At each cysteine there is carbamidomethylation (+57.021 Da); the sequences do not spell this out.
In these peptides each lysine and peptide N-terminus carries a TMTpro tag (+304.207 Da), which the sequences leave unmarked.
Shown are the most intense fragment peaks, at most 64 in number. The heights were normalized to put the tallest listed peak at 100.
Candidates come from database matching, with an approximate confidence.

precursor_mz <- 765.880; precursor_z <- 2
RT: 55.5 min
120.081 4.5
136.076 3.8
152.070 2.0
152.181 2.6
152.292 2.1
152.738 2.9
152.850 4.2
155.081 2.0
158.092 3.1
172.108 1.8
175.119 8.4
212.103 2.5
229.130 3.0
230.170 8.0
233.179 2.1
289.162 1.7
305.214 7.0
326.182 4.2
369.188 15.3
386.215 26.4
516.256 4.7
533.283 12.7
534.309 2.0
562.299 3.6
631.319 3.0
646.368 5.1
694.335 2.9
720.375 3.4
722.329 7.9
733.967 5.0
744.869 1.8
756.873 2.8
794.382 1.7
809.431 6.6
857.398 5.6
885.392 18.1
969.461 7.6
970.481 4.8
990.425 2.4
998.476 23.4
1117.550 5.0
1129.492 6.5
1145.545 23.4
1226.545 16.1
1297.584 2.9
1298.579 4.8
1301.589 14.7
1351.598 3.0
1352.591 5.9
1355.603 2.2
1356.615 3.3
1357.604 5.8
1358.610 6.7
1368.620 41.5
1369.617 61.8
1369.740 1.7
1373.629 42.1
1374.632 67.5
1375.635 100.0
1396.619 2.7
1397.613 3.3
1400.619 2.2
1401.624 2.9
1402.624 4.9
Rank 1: PCCYIFPGGR
Certainty: 99%
Other candidates: none found
Modifications: only the fixed ones; Elemental formula: C62[13C]7H104N16[15N]2O17S2; Explained intensity: 32%; Backbone bonds with an ion: 8 of 9; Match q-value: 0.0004; Precursor neutral mass: 1529.745 Da
What each peak is:
y4+ 386.215
b6+ 1145.545
b5+ 998.476
b4+ 885.392
y4-NH3+ 369.188
y5+ 533.283
y1+ 175.119
b3+ 722.329
y8+ 969.461
whole tag 305.214
y7+ 809.431
y9+ 1129.492
a4+ 857.398
y6+ 646.368
a6+ 1117.550
a5+ 970.481
y5-NH3+ 516.256
imm F 120.081
imm Y 136.076
b2+ 562.299
y1-NH3+ 158.092
a3+ 694.335
prec-H2O++ 756.873
int PGG 212.103
y3+ 289.162

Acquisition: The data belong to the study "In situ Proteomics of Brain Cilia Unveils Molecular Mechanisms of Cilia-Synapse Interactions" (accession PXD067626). Organism(s): Mus musculus. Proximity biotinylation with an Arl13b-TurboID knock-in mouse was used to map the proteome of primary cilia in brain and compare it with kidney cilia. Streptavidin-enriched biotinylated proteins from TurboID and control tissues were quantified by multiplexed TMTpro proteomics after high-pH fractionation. Sample details: extract: streptavidin-enriched biotinylated proteins; fraction: fraction 11. The protein sample was treated with trypsin for digestion. Spectra were acquired by HCD fragmentation.